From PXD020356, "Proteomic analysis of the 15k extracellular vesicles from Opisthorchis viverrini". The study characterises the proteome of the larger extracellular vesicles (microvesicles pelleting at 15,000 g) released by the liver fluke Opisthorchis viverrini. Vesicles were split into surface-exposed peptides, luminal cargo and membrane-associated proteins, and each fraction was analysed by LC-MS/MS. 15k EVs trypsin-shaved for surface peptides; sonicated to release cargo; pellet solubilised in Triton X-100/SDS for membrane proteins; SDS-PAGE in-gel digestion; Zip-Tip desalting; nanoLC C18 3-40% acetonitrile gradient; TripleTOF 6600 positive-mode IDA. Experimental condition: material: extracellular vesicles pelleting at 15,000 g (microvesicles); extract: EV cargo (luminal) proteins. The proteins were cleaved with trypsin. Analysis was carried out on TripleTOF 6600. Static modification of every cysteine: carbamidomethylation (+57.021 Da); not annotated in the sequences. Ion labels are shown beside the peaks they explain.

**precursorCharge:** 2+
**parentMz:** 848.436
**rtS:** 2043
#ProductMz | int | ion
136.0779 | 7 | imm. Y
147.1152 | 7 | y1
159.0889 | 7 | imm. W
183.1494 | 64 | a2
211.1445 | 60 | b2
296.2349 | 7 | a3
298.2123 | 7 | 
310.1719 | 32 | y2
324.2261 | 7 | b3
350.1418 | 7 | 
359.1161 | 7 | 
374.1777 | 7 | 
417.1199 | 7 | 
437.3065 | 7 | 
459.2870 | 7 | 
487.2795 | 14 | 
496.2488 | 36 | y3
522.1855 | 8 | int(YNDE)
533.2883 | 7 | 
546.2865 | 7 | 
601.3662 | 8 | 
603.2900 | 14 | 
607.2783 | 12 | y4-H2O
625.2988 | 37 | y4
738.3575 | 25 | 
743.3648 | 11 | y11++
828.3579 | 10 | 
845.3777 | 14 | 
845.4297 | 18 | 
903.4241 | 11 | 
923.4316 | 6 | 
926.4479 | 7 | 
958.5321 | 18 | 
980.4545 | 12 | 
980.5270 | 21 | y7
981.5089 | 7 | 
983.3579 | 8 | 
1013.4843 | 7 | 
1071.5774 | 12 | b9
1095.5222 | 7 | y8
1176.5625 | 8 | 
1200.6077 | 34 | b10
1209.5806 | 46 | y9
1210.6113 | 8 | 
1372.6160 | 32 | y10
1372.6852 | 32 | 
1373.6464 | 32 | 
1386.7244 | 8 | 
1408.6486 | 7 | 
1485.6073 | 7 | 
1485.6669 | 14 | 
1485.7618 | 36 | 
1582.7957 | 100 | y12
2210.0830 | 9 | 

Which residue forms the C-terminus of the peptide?
Lysine, K.

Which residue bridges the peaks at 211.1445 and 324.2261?
The two peaks differ by 113.0816; this matches leucine or isoleucine (L/I), residue mass 113.0841.

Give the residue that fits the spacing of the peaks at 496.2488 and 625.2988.
Between the peaks lies a gap of 129.0500, matching glutamate (E), for which the residue mass is 129.0426.

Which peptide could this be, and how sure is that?
LPIYNDEIIEWYK - 0.99

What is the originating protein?
Myosin head (T265_07991, A0A074ZLR6), residues 311 to 323 (other genes whose proteins hold it: 1).

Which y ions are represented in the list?
y1, y2, y3, y4, y7, y8, y9, y10, y11 and y12.